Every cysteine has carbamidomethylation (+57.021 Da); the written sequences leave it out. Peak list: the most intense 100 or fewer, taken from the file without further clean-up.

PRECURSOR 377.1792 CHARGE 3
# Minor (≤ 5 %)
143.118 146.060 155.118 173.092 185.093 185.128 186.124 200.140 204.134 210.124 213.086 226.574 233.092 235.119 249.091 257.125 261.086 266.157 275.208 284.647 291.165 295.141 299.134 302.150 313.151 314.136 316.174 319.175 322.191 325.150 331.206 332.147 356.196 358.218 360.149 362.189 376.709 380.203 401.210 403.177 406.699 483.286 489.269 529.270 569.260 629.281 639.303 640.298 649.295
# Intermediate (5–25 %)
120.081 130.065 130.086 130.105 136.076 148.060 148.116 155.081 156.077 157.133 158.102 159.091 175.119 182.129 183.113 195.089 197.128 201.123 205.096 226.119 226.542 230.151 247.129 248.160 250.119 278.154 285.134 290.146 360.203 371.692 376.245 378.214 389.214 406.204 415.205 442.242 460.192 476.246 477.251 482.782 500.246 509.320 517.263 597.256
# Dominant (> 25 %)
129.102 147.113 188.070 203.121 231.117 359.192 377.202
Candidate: no confident match
Neutral mass: 1128.516 Da

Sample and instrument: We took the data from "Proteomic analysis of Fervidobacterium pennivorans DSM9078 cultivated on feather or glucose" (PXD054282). Origin (species): Fervidobacterium pennivorans DSM 9078. The protein sample was treated with trypsin for digestion. MS instrument: Orbitrap Exploris 480.